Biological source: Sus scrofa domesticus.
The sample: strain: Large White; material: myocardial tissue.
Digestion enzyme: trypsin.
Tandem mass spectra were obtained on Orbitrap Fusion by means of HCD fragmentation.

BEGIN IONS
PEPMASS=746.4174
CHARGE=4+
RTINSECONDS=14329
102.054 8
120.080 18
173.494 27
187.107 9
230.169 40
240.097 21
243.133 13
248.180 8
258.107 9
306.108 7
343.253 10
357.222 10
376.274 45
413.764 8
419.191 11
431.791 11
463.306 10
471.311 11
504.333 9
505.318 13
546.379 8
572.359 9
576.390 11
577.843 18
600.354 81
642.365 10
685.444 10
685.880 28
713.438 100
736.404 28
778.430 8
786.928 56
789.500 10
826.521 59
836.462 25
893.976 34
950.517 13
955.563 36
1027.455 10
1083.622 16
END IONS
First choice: [+229.1629]-IQEIIEQLDVTTSEYEK[+229.1629]EK[+229.1629]
P(correct): 0.99
Modifications: a TMT 6/10/11-plex tag on the N-terminus, a TMT 6/10/11-plex tag on K17 and a TMT 6/10/11-plex tag on K19 | Monoisotopic mass: 2981.6417 Da | Mass error: -0.4 ppm | Explained intensity: 81% | Cleavages seen: 17 of 18 | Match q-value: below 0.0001 | Observed mass: 2981.640 Da | Stretches of unproven order: Y15-E16
Ion assignments: 713.438 [b4]; 600.354 [b3]; 826.521 [b5]; 786.928 [y9 2+]; 376.274 [y1]; 230.169 [tag ion]; 955.563 [b6]; 893.976 [y11 2+]; 685.880 [y7 2+]; 736.404 [y8 2+]; 836.462 [y10 2+]; 240.097 [internal QE-H2O]; 577.843 [y5 2+]; 1083.622 [b7]; 950.517 [y12 2+]; 505.318 [y2]; 243.133 [internal EI]; 431.791 [y3 2+]; 471.311 [b2]; 685.444 [a4]; 642.365 [y6 2+]; 343.253 [b1]; 572.359 [a3]; 258.107 [internal QE]; 102.054 [immonium E]